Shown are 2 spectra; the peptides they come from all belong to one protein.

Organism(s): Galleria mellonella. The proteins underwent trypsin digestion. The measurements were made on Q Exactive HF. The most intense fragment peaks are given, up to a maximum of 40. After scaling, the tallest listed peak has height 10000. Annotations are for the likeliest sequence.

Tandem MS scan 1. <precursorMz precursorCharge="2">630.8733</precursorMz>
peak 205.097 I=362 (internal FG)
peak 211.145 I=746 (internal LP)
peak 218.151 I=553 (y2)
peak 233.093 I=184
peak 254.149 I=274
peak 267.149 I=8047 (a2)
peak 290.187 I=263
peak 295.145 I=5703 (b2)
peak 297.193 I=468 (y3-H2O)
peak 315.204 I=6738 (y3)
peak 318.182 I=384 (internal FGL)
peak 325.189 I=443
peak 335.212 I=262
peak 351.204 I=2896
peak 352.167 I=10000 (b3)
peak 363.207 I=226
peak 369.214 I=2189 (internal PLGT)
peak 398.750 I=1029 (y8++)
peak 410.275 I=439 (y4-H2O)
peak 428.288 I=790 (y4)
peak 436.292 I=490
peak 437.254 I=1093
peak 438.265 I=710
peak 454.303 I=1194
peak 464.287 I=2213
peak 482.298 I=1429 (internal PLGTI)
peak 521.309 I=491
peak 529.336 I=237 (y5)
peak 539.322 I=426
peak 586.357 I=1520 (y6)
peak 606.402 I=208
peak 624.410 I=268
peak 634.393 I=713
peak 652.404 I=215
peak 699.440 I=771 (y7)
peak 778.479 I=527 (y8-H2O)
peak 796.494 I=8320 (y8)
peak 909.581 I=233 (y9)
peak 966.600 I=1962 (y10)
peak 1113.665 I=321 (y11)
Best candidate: FFGLPLGTIPAK
ID confidence: 99%

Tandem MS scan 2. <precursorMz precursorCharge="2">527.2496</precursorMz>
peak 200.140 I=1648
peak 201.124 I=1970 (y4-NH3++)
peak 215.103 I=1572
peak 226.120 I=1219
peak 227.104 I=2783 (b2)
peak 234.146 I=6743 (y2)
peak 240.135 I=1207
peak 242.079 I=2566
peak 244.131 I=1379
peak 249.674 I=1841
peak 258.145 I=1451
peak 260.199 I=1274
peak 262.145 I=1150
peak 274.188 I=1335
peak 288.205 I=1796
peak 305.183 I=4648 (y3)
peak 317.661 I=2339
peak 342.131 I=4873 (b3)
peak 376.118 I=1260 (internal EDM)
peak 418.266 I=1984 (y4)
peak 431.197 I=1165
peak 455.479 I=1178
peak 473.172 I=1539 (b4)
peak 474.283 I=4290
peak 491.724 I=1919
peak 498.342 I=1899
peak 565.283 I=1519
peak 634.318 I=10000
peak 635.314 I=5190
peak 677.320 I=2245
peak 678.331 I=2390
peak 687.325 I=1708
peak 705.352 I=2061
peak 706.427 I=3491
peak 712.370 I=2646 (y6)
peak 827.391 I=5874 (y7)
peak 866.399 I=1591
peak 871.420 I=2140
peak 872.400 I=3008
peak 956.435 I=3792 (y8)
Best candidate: PEDMYLASK
ID confidence: 99%

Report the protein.
Transferrin (LOC113509694, Q6UQ29).

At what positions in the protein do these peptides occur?
PEDMYLASK (75-83), FFGLPLGTIPAK (246-257).

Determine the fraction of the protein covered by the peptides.
21 of its 680 residues (3%).